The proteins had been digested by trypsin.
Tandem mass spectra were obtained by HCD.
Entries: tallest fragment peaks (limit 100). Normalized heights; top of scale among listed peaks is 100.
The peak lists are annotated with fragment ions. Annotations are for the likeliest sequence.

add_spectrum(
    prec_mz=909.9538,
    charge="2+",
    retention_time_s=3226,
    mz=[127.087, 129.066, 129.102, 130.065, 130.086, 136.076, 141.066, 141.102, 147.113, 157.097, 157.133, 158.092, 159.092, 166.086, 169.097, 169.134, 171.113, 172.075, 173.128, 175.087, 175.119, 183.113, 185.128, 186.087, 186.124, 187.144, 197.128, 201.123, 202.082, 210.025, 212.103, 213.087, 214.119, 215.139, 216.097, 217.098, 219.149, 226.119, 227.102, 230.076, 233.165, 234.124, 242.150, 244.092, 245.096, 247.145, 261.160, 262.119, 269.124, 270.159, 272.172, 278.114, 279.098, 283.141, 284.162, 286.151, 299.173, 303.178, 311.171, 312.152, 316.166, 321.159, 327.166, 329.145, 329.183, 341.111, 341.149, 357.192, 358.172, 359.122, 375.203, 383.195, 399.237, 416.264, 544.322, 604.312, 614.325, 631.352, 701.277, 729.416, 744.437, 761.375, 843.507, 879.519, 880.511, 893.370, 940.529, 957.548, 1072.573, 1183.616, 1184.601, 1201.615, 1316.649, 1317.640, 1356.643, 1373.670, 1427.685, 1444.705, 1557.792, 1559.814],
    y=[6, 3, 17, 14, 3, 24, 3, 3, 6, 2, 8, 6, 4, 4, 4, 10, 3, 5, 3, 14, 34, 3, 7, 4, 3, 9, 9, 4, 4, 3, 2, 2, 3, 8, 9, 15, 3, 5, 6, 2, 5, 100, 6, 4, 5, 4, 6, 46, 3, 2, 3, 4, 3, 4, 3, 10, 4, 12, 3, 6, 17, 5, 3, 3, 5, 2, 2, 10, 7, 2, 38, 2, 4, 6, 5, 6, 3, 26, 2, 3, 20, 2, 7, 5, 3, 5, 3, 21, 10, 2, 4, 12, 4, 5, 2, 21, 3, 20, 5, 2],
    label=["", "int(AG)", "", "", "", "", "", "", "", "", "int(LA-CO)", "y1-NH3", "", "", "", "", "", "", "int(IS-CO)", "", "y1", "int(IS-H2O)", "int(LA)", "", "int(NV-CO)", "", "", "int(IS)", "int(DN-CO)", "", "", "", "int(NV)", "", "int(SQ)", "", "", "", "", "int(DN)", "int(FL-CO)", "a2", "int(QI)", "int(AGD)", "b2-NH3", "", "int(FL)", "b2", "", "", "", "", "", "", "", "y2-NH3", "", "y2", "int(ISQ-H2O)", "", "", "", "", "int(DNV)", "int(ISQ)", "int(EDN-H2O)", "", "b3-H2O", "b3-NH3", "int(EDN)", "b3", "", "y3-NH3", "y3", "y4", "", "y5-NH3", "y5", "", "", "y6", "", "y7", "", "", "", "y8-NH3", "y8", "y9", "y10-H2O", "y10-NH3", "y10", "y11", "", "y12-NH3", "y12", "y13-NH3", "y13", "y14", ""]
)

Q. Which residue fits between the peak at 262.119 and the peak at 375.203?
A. Subtraction gives 113.084, which matches the residue mass of leucine or isoleucine (L/I) (113.084).

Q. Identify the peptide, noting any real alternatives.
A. NFLAGDEDNVISQIQR, probability 99%

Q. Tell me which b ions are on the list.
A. b2 and b3.

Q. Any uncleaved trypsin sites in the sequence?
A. No.

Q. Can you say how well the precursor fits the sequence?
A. The mass error is +1.2 ppm, as the calculated m/z is 909.9527.